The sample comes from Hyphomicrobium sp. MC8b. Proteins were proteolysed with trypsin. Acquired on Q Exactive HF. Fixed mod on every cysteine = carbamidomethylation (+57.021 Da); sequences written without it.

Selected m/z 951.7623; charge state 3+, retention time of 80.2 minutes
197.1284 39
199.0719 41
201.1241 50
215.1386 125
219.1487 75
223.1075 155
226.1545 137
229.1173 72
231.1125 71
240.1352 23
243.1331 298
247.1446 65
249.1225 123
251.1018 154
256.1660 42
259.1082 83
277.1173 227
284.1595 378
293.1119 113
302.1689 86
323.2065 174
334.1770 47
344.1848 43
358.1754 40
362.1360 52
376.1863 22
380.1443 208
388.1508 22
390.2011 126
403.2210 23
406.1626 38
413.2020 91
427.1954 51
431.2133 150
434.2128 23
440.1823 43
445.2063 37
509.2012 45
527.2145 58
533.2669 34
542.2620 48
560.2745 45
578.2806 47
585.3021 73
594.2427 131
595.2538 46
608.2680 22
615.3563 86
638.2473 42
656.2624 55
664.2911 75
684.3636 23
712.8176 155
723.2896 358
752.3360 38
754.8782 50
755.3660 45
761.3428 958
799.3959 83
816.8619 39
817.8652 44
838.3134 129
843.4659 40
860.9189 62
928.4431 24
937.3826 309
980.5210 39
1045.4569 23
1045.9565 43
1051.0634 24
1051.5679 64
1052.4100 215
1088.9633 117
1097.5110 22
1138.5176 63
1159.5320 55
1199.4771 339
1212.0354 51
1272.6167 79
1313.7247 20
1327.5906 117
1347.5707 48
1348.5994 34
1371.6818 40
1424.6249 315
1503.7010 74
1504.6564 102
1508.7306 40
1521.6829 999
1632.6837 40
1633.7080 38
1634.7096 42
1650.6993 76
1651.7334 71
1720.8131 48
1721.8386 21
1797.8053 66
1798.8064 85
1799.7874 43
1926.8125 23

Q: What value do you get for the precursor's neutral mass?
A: Subtract 1.00728 from the m/z and multiply the result by 3: 2852.265 Da.

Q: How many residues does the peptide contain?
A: Number of residues: 23.

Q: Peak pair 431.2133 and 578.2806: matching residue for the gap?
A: Gap 147.0673: phenylalanine (F), residue mass 147.0684.

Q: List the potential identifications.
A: {"STLEFVSYEFEPPKFDVDECMQR": "99%"}

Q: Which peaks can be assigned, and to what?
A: internal TL-H2O at 197.1284, internal TL at 215.1386, internal FV-CO at 219.1487, internal SY-CO at 223.1075, internal PK at 226.1545, internal LE at 243.1331, internal FV at 247.1446, internal EF-CO at 249.1225, internal SY at 251.1018, internal EF-H2O at 259.1082, internal EF at 277.1173, b_3-H2O at 284.1595, internal YE at 293.1119, b_3 at 302.1689, internal PPK at 323.2065, internal FVS at 334.1770, internal EFV-H2O at 358.1754, internal SYE-H2O at 362.1360, internal EFV at 376.1863, internal SYE at 380.1443, internal EFE-H2O at 388.1508, internal LEF at 390.2011, a_4 at 403.2210, internal EFE at 406.1626, b_4-H2O at 413.2020, b_4 at 431.2133, y_3 at 434.2128, internal YEF at 440.1823, internal SYEF at 527.2145, b_5-H2O at 560.2745, b_5 at 578.2806, internal PPKFD at 585.3021, y_4 at 594.2427, y_10²⁺ at 664.2911, y_11²⁺ at 712.8176, y_5 at 723.2896, y_12-H2O²⁺ at 752.3360, y_12²⁺ at 761.3428, y_13-H2O²⁺ at 816.8619, y_6 at 838.3134, y_7 at 937.3826, y_16²⁺ at 1045.4569, y_16²⁺ isotope at 1045.9565, y_8 at 1052.4100, y_17²⁺ at 1088.9633, y_18²⁺ at 1138.5176, y_9 at 1199.4771, y_19²⁺ at 1212.0354, y_10 at 1327.5906, y_11 at 1424.6249, y_12-NH3 at 1504.6564, y_12 at 1521.6829, y_13-H2O at 1632.6837, y_13-NH3 at 1633.7080, y_13-NH3 isotope at 1634.7096, y_13 at 1650.6993, y_14 at 1797.8053, y_14 isotope at 1798.8064, y_15 at 1926.8125

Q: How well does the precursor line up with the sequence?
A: -0.8 ppm, based on a calculated m/z of 951.7631.

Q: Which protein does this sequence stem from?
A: DNA-directed RNA polymerase subunit beta (rpoB, A0A1I7NCW8, Hyphomicrobium facile), residues 71 to 93; the same sequence is also encoded elsewhere (other genes: 1).

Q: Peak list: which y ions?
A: y3, y4, y5, y6, y7, y8, y9, y10, y11, y12, y13, y14, y15, y16, y17, y18 and y19.

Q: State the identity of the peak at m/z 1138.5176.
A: The peak at m/z 1138.5176 is the ion y_18²⁺, which here means the last 18 residues (VSYEFEPPKFDVDECMQR), charge 2+.